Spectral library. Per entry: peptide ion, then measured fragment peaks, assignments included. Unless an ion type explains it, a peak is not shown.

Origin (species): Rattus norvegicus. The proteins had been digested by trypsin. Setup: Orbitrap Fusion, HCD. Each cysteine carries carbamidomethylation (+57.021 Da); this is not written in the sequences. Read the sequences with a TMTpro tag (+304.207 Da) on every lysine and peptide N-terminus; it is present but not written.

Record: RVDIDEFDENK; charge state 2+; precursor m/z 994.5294
903.522; 100 b5
1294.660; 80 b8
675.411; 73 b3
986.019; 46 prec-NH3^2+
305.214; 40 cleaved tag
694.404; 35 y3
451.320; 31 y1
1032.564; 24 b6
565.363; 23 y2
461.315; 22 b1
1085.544; 16 y6
985.528; 13 prec-H2O^2+
658.384; 12 b3-NH3
647.834; 10 b8^2+
1423.705; 9 b9
956.501; 9 y5
548.335; 8 y2-NH3
560.383; 7 b2
1314.656; 6 y8 13C
1313.658; 6 y8
809.432; 6 y4
How sure: 99%

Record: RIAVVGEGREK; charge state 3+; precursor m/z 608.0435
397.246; 100 y4^2+
602.368; 65 prec-NH3^3+
451.320; 64 y1
1029.638; 63 b7
305.214; 61 cleaved tag
1001.642; 57 a7
461.316; 56 b1
727.479; 37 b4-NH3
580.362; 33 y2
628.411; 32 b3-NH3
621.884; 25 b9^2+
672.408; 21 y10-H2O^2+
716.511; 20 a4
826.544; 17 b5-NH3
557.373; 16 b2-NH3
681.409; 16 y10^2+
686.405; 16 b10^2+
323.224; 16 b3^2+
677.892; 14 b10-NH3^2+
515.323; 13 b7^2+
900.594; 13 b6
562.352; 13 y2-H2O
979.550; 12 y6
546.404; 11 a2
793.482; 10 y4
744.505; 10 b4
1078.617; 10 y7
1361.802; 10 y10
574.399; 9 b2
How sure: 99%

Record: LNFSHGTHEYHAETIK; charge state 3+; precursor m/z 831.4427
451.320; 100 y1
664.339; 66 b9^2+
865.530; 55 y5
745.871; 49 b10^2+
418.298; 40 b1
665.451; 39 y3
305.214; 34 cleaved tag
564.404; 33 y2
794.494; 30 y4
814.400; 29 b11^2+
599.818; 29 b8^2+
532.341; 23 b2
914.438; 22 b13^2+
903.499; 22 b5
766.442; 22 b4
1002.587; 21 y6
955.956; 19 b14-H2O^2+
849.917; 17 b12^2+
1061.568; 16 b7
480.764; 15 b6^2+
390.303; 13 a1
679.409; 13 b3
960.522; 13 b6
522.283; 12 b7-H2O^2+
301.130; 11 internal YH
425.177; 10 internal GTHE
655.333; 10 b9-H2O^2+
651.416; 9 a3
795.416; 9 y11^2+
1043.559; 9 b7-H2O
267.109; 9 internal HE
825.770; 9 prec-NH3^3+
1294.697; 8 y8
501.798; 8 y6^2+
748.430; 8 b4-H2O
863.942; 8 y12^2+
841.408; 7 b12-NH3^2+
1012.496; 7 b15-H2O^2+
1165.655; 7 y7
531.289; 7 b7^2+
452.255; 7 b5^2+
591.312; 7 b8-H2O^2+ 13C
209.103; 7 internal HA
776.483; 7 y4-H2O
875.505; 6 a5
590.810; 6 b8-H2O^2+
501.208; 6 internal EYHA
How sure: 99%